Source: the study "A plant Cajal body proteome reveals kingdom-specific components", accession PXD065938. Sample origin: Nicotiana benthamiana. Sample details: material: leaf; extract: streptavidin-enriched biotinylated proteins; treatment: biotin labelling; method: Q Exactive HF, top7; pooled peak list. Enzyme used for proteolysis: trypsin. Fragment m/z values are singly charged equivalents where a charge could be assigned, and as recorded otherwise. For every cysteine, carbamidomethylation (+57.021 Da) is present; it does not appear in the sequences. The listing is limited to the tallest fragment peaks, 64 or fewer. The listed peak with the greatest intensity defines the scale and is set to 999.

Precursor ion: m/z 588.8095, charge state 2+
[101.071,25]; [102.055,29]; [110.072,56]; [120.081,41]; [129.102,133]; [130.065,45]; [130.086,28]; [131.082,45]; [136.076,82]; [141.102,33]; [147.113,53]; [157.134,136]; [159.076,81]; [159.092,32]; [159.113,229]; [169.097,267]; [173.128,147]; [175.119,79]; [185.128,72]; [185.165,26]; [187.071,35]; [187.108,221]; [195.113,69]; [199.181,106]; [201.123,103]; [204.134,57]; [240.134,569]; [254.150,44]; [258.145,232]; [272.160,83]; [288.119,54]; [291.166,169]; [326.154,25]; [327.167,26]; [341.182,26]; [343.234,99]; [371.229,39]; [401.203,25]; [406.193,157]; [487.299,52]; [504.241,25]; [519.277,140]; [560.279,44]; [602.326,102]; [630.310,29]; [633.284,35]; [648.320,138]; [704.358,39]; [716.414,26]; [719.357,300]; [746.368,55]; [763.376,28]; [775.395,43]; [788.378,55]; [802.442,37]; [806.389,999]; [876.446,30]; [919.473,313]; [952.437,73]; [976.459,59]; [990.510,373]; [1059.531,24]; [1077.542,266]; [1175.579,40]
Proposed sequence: VSALSAEIDSGK
Probability correct: 99%
PTMs: none
Chemical formula: C49H85N13O20
Calculated mass: 1175.6034 Da
Intensity explained: 80%
Cleavages seen: 11 of 11
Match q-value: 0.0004
Protein: GrpE protein homolog (LOC107766184, A0A1S3XKA7)
Residues: 136-147
Observed mass: 1175.604 Da
Residues whose order the peaks leave open: none
Fragment matches: 102.055 -> imm. E, 129.102 -> y1-H2O, 130.086 -> y1-NH3, 131.082 -> internal-SA-CO, 147.113 -> y1, 157.134 -> internal-AL-CO, 159.076 -> internal-SA, 159.113 -> a2, 169.097 -> b2-H2O, 173.128 -> internal-LS-CO, 185.128 -> internal-AL, 187.108 -> b2, 201.123 -> internal-LS, 204.134 -> y2, 240.134 -> b3-H2O, 254.150 -> internal-SAL-H2O, 258.145 -> b3, 272.160 -> internal-SAL, 288.119 -> internal-SAE, 291.166 -> y3, 343.234 -> a4, 371.229 -> b4, 401.203 -> internal-LSAE, 406.193 -> y4, 519.277 -> y5, 630.310 -> y6-H2O, 648.320 -> y6, 719.357 -> y7, 788.378 -> y8-H2O, 806.389 -> y8, 919.473 -> y9, 990.510 -> y10, 1059.531 -> y11-H2O, 1077.542 -> y11